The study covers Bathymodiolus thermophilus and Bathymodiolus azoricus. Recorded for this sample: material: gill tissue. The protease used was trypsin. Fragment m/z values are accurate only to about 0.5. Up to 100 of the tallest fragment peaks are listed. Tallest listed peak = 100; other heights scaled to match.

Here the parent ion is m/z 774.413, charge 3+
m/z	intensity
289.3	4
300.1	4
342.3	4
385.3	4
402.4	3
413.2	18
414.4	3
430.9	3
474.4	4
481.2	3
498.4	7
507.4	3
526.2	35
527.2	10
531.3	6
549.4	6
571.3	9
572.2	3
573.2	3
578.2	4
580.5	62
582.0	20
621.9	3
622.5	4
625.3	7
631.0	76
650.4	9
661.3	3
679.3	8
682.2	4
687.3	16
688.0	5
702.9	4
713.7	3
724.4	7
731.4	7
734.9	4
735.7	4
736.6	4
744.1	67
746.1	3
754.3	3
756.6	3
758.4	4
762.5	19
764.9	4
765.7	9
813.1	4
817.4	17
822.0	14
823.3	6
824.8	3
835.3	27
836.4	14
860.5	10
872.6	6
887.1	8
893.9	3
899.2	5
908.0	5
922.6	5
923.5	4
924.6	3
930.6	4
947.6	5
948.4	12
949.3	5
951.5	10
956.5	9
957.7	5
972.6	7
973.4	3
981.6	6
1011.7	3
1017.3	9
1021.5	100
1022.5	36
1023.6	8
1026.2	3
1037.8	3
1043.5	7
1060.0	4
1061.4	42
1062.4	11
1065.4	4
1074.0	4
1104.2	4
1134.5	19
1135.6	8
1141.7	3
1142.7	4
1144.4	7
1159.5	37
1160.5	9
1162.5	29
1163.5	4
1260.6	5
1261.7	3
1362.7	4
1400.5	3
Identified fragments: 650.4 (y5), 860.5 (y7), 1159.5 (y10), 580.5 (y10++), 1260.6 (y11), 631.0 (y11++), 687.3 (y12++), 744.1 (y13++), 822.0 (y15++), 908.0 (y17++), 981.6 (y18++), 578.2 (b7), 679.3 (b8), 835.3 (b10), 948.4 (b11), 1061.4 (b12), 1162.5 (b13), 582.0 (b13++), 887.1 (b19++), 661.3 (b8-H2O), 817.4 (b10-H2O), 1043.5 (b12-H2O), 951.5 (b20-H2O++), 1017.3 (y19++ or b21++), 949.3 (b11 iso1), 1160.5 (y10 iso1), 1163.5 (b13 iso1), 1261.7 (y11 iso1)
ID: SSGGAFATGVIITPDSPLTFLNR (confident, 99%)
Modifications: none
Formula: C104H165N27O33
Calculated monoisotopic mass: 2320.2063 Da
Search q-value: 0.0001
Measured neutral mass: 2320.217 Da
Residues the ladder does not order: S1-A5, G9-V10, P14-S16, P17-L18, F20-R23